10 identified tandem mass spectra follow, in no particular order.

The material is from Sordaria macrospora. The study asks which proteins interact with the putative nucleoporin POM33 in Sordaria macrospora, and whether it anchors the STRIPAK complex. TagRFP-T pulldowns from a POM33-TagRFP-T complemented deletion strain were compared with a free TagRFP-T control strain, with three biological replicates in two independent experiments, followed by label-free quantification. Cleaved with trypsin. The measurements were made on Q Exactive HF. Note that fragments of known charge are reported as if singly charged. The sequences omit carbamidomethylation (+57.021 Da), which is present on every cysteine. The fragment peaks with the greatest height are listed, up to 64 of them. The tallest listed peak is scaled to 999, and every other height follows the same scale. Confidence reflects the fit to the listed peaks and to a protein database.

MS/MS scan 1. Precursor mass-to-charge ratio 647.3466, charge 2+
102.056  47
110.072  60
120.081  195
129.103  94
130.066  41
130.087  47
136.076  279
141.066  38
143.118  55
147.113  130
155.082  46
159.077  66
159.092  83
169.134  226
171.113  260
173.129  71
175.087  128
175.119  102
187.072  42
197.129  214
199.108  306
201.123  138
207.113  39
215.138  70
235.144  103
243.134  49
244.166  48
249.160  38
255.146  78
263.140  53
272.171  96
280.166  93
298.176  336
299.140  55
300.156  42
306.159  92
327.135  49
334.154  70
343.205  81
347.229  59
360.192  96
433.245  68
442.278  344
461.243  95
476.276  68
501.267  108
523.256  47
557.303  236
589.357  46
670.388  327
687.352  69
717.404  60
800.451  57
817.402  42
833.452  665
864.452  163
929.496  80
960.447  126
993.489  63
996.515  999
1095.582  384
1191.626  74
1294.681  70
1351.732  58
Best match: TPVYYIDVAPR 99%
Share of listed intensity explained: 66%
Bonds covered: 9 of 10
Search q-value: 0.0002
Assignments:
m/z 136.08: Y immonium
m/z 169.13: internal PV-CO
m/z 171.11: a2
m/z 175.12: y1
m/z 197.13: internal PV
m/z 199.11: b2
m/z 235.14: internal VY-CO
m/z 255.15: y2-NH3
m/z 263.14: internal VY
m/z 272.17: y2
m/z 280.17: b3-H2O
m/z 298.18: b3
m/z 299.14: internal YY-CO
m/z 327.14: internal YY
m/z 343.21: y3
m/z 360.19: internal PVY
m/z 433.25: a4
m/z 442.28: y4
m/z 461.24: b4
m/z 523.26: internal PVYY
m/z 557.30: y5
m/z 670.39: y6
m/z 833.45: y7
m/z 996.52: y8
m/z 1095.58: y9

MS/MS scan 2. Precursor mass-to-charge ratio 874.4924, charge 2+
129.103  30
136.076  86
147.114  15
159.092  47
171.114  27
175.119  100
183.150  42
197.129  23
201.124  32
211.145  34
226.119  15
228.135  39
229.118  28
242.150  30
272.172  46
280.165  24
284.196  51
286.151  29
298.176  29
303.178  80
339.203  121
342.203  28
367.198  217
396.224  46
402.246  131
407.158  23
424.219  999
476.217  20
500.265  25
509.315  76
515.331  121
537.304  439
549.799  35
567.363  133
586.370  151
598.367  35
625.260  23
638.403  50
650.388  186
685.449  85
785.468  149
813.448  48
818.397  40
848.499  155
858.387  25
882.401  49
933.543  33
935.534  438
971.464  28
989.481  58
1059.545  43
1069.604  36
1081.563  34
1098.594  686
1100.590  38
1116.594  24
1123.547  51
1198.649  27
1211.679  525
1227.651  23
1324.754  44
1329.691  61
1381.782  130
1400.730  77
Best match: (-17.03)-QAALGLLYSYVALVQR 99%
Share of listed intensity explained: 76%
Bonds covered: 11 of 15
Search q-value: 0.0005
Assignments:
m/z 136.08: Y immonium
m/z 171.11: internal LG
m/z 175.12: y1
m/z 226.12: a3
m/z 228.14: internal VQ
m/z 242.15: internal ALG
m/z 284.20: internal LGL
m/z 286.15: y2-NH3
m/z 303.18: y2
m/z 339.20: a4
m/z 367.20: b4
m/z 396.22: a5
m/z 402.25: y3
m/z 424.22: b5
m/z 515.33: y4
m/z 537.30: b6
m/z 549.80: y9^2
m/z 586.37: y5
m/z 650.39: b7
m/z 813.45: b8
m/z 848.50: y7
m/z 935.53: y8
m/z 1081.56: y9-NH3
m/z 1098.59: y9
m/z 1211.68: y10
m/z 1324.75: y11
m/z 1381.78: y12

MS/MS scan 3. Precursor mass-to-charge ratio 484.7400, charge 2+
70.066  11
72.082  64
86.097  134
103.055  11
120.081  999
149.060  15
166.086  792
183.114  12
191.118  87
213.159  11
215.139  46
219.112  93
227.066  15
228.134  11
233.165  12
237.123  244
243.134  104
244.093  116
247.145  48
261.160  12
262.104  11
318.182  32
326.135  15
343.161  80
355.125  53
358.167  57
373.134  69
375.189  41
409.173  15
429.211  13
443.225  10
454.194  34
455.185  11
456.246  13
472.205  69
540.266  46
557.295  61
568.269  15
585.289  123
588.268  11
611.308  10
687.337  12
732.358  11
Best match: LEDQVFAF 99%
Share of listed intensity explained: 86%
Bonds covered: 4 of 7
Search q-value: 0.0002
Assignments:
m/z 72.08: V immonium
m/z 86.10: L/I immonium
m/z 120.08: F immonium
m/z 166.09: y1
m/z 215.14: a2
m/z 219.11: y2-H2O
m/z 228.13: internal QV
m/z 237.12: y2
m/z 243.13: b2
m/z 244.09: internal DQ
m/z 247.15: internal VF
m/z 318.18: internal VFA
m/z 343.16: internal DQV
m/z 355.13: internal EDQ-H2O
m/z 373.13: internal EDQ
m/z 472.21: internal EDQV
m/z 557.30: a5
m/z 585.29: b5
m/z 732.36: b6

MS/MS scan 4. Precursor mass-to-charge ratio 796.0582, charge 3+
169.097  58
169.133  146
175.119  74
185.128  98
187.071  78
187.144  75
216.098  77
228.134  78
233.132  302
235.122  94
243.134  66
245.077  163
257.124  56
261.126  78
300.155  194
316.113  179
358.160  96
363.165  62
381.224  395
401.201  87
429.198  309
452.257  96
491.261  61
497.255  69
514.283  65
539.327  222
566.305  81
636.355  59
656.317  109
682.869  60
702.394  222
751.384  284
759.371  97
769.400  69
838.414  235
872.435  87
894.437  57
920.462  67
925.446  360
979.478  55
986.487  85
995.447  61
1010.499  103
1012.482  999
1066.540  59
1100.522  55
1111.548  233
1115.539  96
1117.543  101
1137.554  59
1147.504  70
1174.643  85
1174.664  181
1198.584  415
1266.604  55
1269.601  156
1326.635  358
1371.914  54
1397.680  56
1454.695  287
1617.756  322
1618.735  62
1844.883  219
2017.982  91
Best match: IADELGGIYGAGASVSSSGQNAPHK 99%
Share of listed intensity explained: 67%
Bonds covered: 20 of 24
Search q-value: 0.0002
Assignments:
m/z 169.10: internal AP
m/z 185.13: b2
m/z 187.07: internal AD
m/z 216.10: internal GAS
m/z 228.13: internal LGG
m/z 243.13: internal EL
m/z 245.08: internal DE
m/z 257.12: internal GAGA
m/z 300.16: b3
m/z 316.11: internal ADE
m/z 358.16: internal DEL
m/z 381.22: y3
m/z 401.20: a4
m/z 429.20: b4
m/z 452.26: y4
m/z 566.31: y5
m/z 656.32: b7
m/z 751.38: y7
m/z 769.40: b8
m/z 838.41: y8
m/z 894.44: y19^2
m/z 925.45: y9
m/z 979.48: y21^2
m/z 995.45: y10-NH3
m/z 1012.48: y10
m/z 1111.55: y11
m/z 1117.54: b12
m/z 1198.58: y12
m/z 1326.64: y14
m/z 1397.68: y15
m/z 1454.70: y16
m/z 1617.76: y17
m/z 1844.88: y20

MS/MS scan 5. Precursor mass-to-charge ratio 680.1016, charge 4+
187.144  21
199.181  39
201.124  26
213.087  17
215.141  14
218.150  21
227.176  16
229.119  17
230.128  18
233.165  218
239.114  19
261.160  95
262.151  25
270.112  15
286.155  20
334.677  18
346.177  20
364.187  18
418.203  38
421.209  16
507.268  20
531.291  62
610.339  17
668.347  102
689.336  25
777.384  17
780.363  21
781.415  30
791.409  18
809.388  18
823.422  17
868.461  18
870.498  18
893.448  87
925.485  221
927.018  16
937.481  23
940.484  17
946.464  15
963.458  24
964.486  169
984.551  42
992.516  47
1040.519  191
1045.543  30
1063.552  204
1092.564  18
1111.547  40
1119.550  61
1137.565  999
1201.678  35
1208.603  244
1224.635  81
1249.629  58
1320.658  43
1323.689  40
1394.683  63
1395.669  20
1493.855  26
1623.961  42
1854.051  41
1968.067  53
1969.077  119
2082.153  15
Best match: LFAGGALHTGDLAVWAPDGSIHIQDR 90%
Share of listed intensity explained: 61%
Bonds covered: 11 of 25
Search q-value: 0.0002
Assignments:
m/z 201.12: internal SI
m/z 213.09: internal PD
m/z 229.12: internal DL
m/z 233.17: a2
m/z 239.11: internal HT
m/z 261.16: b2
m/z 286.16: internal VW
m/z 334.68: y5^2
m/z 418.20: y3
m/z 531.29: y4
m/z 668.35: y5
m/z 689.34: y12-NH3^2
m/z 868.46: b9
m/z 925.49: b10
m/z 1040.52: b11
m/z 1119.55: y10-H2O
m/z 1137.57: y10
m/z 1208.60: y11
m/z 1224.64: b13
m/z 1394.68: y12

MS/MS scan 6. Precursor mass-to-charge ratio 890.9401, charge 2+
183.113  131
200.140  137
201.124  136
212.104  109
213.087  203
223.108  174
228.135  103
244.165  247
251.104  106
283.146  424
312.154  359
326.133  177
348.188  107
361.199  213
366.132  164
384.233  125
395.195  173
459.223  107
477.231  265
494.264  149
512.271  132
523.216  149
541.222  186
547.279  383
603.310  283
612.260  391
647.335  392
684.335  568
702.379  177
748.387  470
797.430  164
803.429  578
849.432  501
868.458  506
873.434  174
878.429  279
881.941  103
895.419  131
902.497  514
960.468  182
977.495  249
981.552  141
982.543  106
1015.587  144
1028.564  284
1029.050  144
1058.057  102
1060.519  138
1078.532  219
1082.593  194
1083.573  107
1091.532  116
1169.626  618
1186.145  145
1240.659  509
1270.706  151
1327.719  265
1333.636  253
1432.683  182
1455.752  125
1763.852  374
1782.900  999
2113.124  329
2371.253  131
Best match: (-17.03)-QVDSQASTLALHWWR 99%
Share of listed intensity explained: 29%
Bonds covered: 10 of 14
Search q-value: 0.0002
Assignments:
m/z 183.11: a2
m/z 326.13: b3
m/z 361.20: y2
m/z 523.22: b5-H2O
m/z 541.22: b5
m/z 547.28: y3
m/z 612.26: b6
m/z 684.34: y4
m/z 797.43: y5
m/z 868.46: y6
m/z 881.94: parent-H2O^2
m/z 895.42: b9-H2O
m/z 981.55: y7
m/z 1082.59: y8
m/z 1169.63: y9
m/z 1240.66: y10
m/z 1455.75: y12

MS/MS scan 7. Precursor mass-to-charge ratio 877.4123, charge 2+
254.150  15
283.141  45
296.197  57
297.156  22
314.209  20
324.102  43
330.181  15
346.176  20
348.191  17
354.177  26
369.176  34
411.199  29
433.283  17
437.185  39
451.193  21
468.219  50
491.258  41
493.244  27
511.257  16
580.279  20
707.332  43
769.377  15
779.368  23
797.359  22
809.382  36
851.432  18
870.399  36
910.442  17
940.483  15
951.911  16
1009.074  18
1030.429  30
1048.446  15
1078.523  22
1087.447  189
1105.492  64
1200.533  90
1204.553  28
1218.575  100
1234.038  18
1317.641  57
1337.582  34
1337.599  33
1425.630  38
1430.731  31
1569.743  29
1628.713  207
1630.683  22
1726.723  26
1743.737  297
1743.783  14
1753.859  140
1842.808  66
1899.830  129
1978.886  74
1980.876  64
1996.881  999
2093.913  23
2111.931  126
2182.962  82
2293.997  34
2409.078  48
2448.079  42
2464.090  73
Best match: YCLVLDEDWSQGIR 90%
Share of listed intensity explained: 8%
Bonds covered: 4 of 13
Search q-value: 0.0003
Assignments:
m/z 324.10: b2
m/z 437.19: b3
m/z 1105.49: y9
m/z 1218.58: y10
m/z 1317.64: y11
m/z 1430.73: y12

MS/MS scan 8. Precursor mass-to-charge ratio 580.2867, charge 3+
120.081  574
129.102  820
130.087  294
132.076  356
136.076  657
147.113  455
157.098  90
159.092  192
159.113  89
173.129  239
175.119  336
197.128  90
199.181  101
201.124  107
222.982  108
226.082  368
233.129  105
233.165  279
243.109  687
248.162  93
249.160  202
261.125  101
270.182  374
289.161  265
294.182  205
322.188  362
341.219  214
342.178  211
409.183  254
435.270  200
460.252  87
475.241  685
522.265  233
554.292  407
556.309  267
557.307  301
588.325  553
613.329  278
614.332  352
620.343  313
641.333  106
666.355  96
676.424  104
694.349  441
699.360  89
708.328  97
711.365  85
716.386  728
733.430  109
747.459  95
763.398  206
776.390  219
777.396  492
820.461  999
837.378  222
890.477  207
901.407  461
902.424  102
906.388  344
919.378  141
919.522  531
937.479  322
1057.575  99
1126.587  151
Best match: AAHEIADESVQIWGGR 99%
Share of listed intensity explained: 23%
Bonds covered: 9 of 15
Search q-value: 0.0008
Assignments:
m/z 159.09: W immonium
m/z 175.12: y1
m/z 289.16: y3
m/z 341.22: internal VQI
m/z 409.18: b4
m/z 475.24: y4
m/z 522.27: b5
m/z 588.33: y5
m/z 699.36: y6-NH3
m/z 708.33: b7
m/z 716.39: y6
m/z 837.38: b8
m/z 906.39: b9-H2O

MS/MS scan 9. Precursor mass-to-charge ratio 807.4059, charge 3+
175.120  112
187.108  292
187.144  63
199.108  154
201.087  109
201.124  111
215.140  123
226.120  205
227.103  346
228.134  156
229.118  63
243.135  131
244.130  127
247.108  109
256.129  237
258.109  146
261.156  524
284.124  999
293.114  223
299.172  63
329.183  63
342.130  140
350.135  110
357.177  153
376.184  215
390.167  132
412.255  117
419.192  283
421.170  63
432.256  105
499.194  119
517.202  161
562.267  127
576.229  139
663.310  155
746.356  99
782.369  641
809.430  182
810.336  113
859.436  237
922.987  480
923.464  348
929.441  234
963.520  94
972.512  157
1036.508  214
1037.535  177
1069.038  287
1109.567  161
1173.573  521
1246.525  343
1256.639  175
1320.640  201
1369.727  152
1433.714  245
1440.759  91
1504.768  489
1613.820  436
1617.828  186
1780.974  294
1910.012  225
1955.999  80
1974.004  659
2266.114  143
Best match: GPEYEGAVIALFHLLM(+15.99)TWDNK 99%
Share of listed intensity explained: 66%
Bonds covered: 15 of 20
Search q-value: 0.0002
Assignments:
m/z 199.11: internal PE-CO
m/z 227.10: internal PE
m/z 228.13: internal GAV
m/z 244.13: y2-NH3
m/z 256.13: a3
m/z 258.11: internal EGA
m/z 261.16: y2
m/z 284.12: b3
m/z 293.11: internal EY
m/z 350.14: internal YEG
m/z 357.18: internal EGAV
m/z 376.18: y3
m/z 390.17: internal PEY
m/z 421.17: internal YEGA
m/z 517.20: internal TWDN
m/z 562.27: y4
m/z 576.23: b5
m/z 663.31: y5
m/z 809.43: y13^2
m/z 810.34: y6
m/z 922.99: y16^2
m/z 972.51: y8-CH4SO
m/z 1036.51: y8
m/z 1069.04: y18^2
m/z 1109.57: y9-CH4SO
m/z 1173.57: y9
m/z 1256.64: y10-CH4SO
m/z 1320.64: y10
m/z 1369.73: y11-CH4SO
m/z 1433.71: y11
m/z 1440.76: y12-CH4SO
m/z 1504.77: y12
m/z 1617.83: y13
m/z 1780.97: y16-CH4SO
m/z 1910.01: y17-CH4SO
m/z 1956.00: y17-H2O
m/z 1974.00: y17
m/z 2266.11: y19

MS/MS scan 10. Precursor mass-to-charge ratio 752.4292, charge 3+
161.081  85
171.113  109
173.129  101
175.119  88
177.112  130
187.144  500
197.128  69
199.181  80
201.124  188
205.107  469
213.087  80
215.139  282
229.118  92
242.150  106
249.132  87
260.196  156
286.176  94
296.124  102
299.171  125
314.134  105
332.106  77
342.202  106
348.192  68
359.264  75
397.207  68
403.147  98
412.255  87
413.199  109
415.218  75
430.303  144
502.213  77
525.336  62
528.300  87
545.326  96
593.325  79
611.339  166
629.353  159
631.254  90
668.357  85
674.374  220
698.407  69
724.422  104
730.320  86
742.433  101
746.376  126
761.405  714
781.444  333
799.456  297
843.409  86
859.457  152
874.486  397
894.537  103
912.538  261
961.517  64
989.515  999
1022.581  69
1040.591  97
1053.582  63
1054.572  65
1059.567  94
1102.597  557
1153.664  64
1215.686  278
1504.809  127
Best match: TLAETLLGLQLLDLSEDAVIK 99%
Share of listed intensity explained: 73%
Bonds covered: 17 of 20
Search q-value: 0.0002
Assignments:
m/z 171.11: internal LG
m/z 173.13: internal LS-CO
m/z 187.14: a2
m/z 197.13: b2-H2O
m/z 201.12: internal LS
m/z 215.14: b2
m/z 229.12: internal LD
m/z 242.15: internal LQ
m/z 260.20: y2
m/z 286.18: b3
m/z 299.17: internal GLQ
m/z 332.11: internal SED
m/z 342.20: internal LLD
m/z 359.26: y3
m/z 397.21: b4-H2O
m/z 403.15: internal SEDA
m/z 412.26: internal LGLQ
m/z 415.22: b4
m/z 430.30: y4
m/z 528.30: y5-NH3
m/z 545.33: y5
m/z 611.34: b6-H2O
m/z 629.35: b6
m/z 674.37: y6
m/z 724.42: b7-H2O
m/z 742.43: b7
m/z 761.41: y7
m/z 781.44: b8-H2O
m/z 799.46: b8
m/z 874.49: y8
m/z 894.54: b9-H2O
m/z 912.54: b9
m/z 989.52: y9
m/z 1022.58: b10-H2O
m/z 1040.59: b10
m/z 1102.60: y10
m/z 1215.69: y11